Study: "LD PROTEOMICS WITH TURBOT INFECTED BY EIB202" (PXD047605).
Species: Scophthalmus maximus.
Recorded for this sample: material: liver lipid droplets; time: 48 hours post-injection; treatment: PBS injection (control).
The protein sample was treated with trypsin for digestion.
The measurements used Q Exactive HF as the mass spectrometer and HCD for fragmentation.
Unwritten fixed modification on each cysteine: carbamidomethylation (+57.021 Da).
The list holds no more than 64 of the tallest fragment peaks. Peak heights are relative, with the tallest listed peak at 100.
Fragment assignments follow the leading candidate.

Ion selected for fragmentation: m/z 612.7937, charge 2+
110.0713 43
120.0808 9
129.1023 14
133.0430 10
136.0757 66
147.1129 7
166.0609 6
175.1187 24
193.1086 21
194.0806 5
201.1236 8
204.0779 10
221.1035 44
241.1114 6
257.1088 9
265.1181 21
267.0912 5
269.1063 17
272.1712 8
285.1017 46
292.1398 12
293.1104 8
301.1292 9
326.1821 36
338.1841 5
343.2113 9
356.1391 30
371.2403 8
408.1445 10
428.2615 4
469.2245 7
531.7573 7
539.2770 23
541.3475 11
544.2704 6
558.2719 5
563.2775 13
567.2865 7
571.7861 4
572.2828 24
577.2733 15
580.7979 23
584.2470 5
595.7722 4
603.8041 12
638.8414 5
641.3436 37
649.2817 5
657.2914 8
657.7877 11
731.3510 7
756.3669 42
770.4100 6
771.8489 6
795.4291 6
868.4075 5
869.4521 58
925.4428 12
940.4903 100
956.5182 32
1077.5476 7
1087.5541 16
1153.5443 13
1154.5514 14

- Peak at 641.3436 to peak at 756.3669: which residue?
  A residue mass of 115.0269, that of asparagine (N) with deamidation, matches the observed gap of 115.0233.

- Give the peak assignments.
  940.4903 y8; 136.0757 imm. Y; 869.4521 y7; 285.1017 b2; 221.1035 b2-CH4SO; 110.0713 imm. H; 756.3669 y6; 641.3436 y5; 356.1391 b3; 175.1187 y1; 539.2770 y9²⁺; 580.7979 p-CH4SO²⁺; 577.2733 b6-CH4SO; 292.1398 b3-CH4SO; 120.0808 imm. F; 257.1088 a2; 469.2245 b4; 1077.5476 y9; 267.0912 b2-H2O; 338.1841 y2; 584.2470 b5

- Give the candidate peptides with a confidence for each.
  * M[Oxidation]HAIN[Deamidated]GFVYR (0.99)

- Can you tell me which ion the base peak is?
  That's y8 at m/z 940.4903, in other words the last 8 residues (AINGFVYR), charge 1+.

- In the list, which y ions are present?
  y1, y2, y5, y6, y7, y8 and y9.

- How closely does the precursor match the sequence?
  Theoretical m/z = 612.7951, thus error = -2.4 ppm.